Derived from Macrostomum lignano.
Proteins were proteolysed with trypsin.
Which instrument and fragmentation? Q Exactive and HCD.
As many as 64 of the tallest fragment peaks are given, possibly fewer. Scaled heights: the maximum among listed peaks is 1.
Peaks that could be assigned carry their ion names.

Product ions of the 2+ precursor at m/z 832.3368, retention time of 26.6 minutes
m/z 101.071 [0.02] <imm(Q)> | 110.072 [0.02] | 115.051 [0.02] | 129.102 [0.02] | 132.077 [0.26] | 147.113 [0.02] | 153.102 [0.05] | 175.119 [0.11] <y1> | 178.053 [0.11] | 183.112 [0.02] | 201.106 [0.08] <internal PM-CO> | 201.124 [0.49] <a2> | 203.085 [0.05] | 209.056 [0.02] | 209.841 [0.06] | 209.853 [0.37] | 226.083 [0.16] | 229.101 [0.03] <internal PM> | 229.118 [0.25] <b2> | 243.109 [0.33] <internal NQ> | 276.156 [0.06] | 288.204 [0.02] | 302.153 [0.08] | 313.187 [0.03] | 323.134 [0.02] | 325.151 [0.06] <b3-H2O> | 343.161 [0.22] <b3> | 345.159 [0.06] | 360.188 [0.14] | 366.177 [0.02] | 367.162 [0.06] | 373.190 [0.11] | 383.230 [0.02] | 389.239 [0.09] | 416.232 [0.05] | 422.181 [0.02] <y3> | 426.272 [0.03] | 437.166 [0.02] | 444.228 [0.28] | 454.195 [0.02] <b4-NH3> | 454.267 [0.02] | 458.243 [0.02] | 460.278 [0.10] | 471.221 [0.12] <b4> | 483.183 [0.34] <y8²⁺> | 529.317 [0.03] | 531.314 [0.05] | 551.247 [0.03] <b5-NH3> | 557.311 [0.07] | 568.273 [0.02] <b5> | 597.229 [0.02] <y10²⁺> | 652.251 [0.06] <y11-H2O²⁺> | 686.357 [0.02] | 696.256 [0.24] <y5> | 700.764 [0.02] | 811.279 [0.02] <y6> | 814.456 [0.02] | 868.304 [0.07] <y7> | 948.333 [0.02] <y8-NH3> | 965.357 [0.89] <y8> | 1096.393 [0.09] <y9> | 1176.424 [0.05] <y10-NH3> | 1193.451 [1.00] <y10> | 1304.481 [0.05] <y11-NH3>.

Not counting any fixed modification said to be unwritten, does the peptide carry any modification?
Yes, this peptide has carbamidomethylation on C10 and carbamidomethylation on C12.

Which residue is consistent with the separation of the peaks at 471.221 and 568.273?
The separation is 97.052, consistent with proline (P) at residue mass 97.053.

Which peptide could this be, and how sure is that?
1. DLNQPMPGDC[+57.0215]NC[+57.0215]SR (99%)

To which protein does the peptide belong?
Uncharacterized protein (BOX15_Mlig028719g1, A0A267GZH4), residues 77 to 90.